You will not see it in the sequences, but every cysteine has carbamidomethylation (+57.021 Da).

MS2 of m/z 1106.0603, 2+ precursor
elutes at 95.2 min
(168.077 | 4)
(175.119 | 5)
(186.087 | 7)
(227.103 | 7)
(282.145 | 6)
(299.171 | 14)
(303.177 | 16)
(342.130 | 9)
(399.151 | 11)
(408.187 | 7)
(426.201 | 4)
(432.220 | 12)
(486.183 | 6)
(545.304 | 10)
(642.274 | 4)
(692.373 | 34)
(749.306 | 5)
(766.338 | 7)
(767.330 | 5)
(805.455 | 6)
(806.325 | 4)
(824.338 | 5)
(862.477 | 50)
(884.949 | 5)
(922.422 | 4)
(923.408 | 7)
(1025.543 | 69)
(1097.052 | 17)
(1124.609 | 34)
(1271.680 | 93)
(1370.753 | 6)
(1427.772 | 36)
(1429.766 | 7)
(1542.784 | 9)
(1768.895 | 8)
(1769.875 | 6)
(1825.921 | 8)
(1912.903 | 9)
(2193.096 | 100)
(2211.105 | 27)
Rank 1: QGLSGPEDGVFVYGIFLEGAR, almost certain, 99%
Molecular formula: C101H151N25O31
Monoisotopic mass: 2210.1008 Da
Precursor mass error: +2.4 ppm
Intensity explained: 78%
Backbone bonds with an ion: 17 of 20
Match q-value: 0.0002
Observed mass: 2210.106 Da
Order not shown by the fragments: Q1-G2, P6-E7, G19-A20
Ion assignments: 168.077 -> b2-H2O; 175.119 -> y1; 186.087 -> b2; 227.103 -> internal-PE; 282.145 -> b3-NH3; 299.171 -> b3; 303.177 -> y3; 342.130 -> internal-PED; 399.151 -> internal-GPED; 426.201 -> b5-NH3; 432.220 -> y4; 545.304 -> y5; 692.373 -> y6; 766.338 -> b8-H2O; 805.455 -> y7; 824.338 -> b9-NH3; 862.477 -> y8; 884.949 -> y16 2+; 922.422 -> b10-H2O; 923.408 -> b10-NH3; 1025.543 -> y9; 1097.052 -> p-H2O 2+; 1124.609 -> y10; 1271.680 -> y11; 1370.753 -> y12; 1427.772 -> y13; 1542.784 -> y14; 1768.895 -> y16; 1825.921 -> y17; 2211.105 -> p

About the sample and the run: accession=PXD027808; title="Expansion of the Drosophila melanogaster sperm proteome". The origin of the sample is Drosophila melanogaster. Sample details: strain: w1118; material: sperm from seminal vesicles; time: 7 days old; medium: cornmeal medium. Proteolytic enzyme: trypsin. Analysis was carried out on Q Exactive.